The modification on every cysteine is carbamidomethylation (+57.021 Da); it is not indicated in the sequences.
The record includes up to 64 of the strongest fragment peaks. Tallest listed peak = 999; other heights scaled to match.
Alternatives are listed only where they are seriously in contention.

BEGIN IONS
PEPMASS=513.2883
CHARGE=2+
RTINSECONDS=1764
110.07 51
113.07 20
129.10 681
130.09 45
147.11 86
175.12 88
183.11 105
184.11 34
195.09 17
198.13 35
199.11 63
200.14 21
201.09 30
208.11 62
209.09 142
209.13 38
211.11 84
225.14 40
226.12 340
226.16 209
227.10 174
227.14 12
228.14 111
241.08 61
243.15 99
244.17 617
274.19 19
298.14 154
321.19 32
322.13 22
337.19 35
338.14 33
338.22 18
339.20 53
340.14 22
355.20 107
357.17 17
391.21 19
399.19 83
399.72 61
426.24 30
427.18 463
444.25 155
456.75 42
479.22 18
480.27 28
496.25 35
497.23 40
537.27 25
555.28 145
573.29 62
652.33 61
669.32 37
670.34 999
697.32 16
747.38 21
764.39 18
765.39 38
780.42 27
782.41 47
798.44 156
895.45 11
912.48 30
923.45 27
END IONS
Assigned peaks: 147.11 y1 +K; 244.17 y2 +P; 444.25 y4 +AE; 573.29 y5 +E; 670.34 y6 +P; 798.44 y7 +K; 399.72 y7++; 912.48 y8 +N; 456.75 y8++; 228.14 b2 +LN; 782.41 b7; 129.10 y1-H2O; 130.09 y1-NH3; 226.16 y2-H2O; 227.14 y2-NH3; 355.20 y3-H2O; 426.24 y4-H2O; 555.28 y5-H2O; 652.33 y6-H2O; 391.21 y7-NH3++; 895.45 y8-NH3; 211.11 b2-NH3; 338.22 b3-H2O; 339.20 b3-NH3; 764.39 b7-H2O; 765.39 b7-NH3; 200.14 a2; 199.11 internal PE-CO; 201.09 internal EA; 209.09 internal PE-H2O; 227.10 internal PE; 243.15 internal NK; 298.14 internal PEA; 427.18 internal PEAE
Best candidate: LNKPEAEPK, 0.99
Modified residues: none | Molecular formula: C45H76N12O15 | Mass error: +6.6 ppm | Matched intensity: 78% | From protein: Serine-threonine kinase receptor-associated protein (STRAP, Q9Y3F4) | Residues: 129-137 | Taxon: Homo sapiens | Precursor neutral mass: 1024.562 Da | Order not fixed by the main ion series: A6-E7

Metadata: Species: Homo sapiens. Fragmentation technique: HCD.